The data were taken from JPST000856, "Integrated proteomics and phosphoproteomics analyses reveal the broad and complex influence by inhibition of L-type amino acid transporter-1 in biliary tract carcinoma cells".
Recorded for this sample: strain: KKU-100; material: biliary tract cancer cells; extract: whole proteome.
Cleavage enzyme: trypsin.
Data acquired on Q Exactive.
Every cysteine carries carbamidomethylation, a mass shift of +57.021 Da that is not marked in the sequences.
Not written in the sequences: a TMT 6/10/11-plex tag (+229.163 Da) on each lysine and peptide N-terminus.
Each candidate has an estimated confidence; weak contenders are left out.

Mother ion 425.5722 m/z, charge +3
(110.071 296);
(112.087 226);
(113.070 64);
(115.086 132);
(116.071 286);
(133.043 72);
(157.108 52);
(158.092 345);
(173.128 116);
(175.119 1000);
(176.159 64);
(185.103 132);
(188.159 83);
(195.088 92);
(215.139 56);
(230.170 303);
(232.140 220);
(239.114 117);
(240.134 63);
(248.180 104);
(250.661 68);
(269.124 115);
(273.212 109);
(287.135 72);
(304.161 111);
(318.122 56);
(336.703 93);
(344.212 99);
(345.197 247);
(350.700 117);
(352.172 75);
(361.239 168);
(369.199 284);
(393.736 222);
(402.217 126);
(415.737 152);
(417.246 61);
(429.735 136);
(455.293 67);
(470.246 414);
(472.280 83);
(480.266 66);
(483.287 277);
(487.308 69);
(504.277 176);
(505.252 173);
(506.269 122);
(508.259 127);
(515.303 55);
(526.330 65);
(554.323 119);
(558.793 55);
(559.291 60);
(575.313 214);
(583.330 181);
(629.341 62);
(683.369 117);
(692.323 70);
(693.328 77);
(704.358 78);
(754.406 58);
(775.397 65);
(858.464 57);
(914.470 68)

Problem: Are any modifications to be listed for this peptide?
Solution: No modifications to list.

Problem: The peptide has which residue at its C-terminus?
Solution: Arginine [R].

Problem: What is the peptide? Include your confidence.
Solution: NRAEASLER
Conf.: 0.99

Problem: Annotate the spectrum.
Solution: 175.119 [y1], 158.092 [y1-NH3], 230.170 [tag ion], 483.287 [b2-NH3], 112.087 [immonium R-NH3], 575.313 [y5], 504.277 [y4], 429.735 [b6++], 554.323 [b3-NH3], 350.700 [b4++], 683.369 [b4-NH3], 304.161 [y2], 344.212 [b1], 704.358 [y6], 287.135 [y2-NH3], 250.661 [b2++], 914.470 [y8-NH3], 775.397 [y7], 417.246 [y3], 754.406 [b5-NH3], 858.464 [b6], 157.108 [y1-H2O]